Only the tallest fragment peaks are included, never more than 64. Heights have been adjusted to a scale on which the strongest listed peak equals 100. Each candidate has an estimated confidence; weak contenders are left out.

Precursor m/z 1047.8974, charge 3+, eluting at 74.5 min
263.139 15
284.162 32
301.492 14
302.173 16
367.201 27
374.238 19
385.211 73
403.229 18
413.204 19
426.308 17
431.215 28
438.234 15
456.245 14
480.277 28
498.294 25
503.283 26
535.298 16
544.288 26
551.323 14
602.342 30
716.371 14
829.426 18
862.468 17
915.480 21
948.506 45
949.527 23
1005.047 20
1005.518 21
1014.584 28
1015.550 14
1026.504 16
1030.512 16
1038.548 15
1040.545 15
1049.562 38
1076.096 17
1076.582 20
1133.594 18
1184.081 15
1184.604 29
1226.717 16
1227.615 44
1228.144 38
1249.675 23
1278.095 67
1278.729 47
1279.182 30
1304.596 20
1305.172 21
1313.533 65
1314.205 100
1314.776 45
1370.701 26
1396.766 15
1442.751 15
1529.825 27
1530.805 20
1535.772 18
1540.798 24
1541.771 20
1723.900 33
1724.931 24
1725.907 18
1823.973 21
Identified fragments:
374.238	y3+ +NLK
503.283	y4+ +E
602.342	y5+ +V
1014.584	y9+
1226.717	y11+ +LV
1529.825	y14+ +STD
1723.900	y15+ +H(cam)
862.468	y15++
1005.047	y18++ +SVV
1076.096	y20++ +AA
1133.594	y21++ +D
302.173	b3+ +TLS
1305.172	y25-NH3++
284.162	b3-H2O+
385.211	b4-H2O+
498.294	b5-H2O+
456.245	internal-IVEN
Match: TLSTIATSTDAASVVH(cam)STDLVVEAIVENLK
Confidence: 40%
Alternatives: -

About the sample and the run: The sample was sourced from Homo sapiens. Experimental condition: material: kidney biopsy, formalin-fixed paraffin-embedded; clinical group: focal segmental glomerulosclerosis (children). The protein sample was treated with trypsin for digestion. Instrument: Q Exactive HF, HCD.